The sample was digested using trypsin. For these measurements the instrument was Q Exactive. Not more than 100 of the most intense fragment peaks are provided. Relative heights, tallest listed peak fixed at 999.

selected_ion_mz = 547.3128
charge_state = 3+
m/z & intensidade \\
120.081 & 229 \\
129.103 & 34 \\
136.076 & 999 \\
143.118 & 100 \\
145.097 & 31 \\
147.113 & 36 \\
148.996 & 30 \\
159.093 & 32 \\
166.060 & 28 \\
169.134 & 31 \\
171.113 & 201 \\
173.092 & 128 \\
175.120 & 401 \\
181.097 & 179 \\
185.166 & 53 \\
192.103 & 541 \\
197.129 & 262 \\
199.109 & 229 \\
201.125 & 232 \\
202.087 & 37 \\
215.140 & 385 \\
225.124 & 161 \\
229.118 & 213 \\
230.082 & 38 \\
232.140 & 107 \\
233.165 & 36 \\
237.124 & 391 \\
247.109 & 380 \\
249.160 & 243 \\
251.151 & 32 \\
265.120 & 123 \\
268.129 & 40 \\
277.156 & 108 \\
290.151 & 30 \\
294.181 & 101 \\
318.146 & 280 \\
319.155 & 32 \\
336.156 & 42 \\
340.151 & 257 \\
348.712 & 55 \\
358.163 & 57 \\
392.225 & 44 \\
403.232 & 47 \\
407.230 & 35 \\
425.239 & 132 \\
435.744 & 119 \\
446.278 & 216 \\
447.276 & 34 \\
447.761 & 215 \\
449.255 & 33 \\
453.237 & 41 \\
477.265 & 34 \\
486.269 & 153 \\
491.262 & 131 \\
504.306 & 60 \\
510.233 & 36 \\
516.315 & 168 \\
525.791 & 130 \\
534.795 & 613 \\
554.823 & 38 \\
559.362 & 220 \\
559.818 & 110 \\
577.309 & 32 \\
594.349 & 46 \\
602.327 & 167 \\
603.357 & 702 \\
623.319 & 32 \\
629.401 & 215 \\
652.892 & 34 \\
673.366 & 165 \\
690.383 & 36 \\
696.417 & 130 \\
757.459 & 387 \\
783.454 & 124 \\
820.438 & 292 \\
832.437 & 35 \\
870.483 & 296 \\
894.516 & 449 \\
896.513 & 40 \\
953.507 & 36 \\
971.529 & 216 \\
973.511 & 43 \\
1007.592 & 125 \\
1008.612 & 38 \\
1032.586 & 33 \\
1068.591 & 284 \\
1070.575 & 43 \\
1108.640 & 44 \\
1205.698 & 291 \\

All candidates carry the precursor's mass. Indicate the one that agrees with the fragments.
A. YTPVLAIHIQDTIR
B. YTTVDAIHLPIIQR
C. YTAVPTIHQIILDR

The answer is C.

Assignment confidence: secure
Annotation: imm(Y) (136.076), y1 (175.120), a2 (237.124), b2-H2O (247.109), b2 (265.120), y2 (290.151), b3-H2O (318.146), b3 (336.156), y3 (403.232), y7++ (447.761), PTIH internal (449.255), y8++ (504.306), y4 (516.315), y9++ (554.823), PTIHQ internal (577.309), y10-H2O++ (594.349), y10++ (603.357), y5 (629.401), y11++ (652.892), y6 (757.459), y7 (894.516), y8 (1007.592), y9 (1108.640), y10 (1205.698)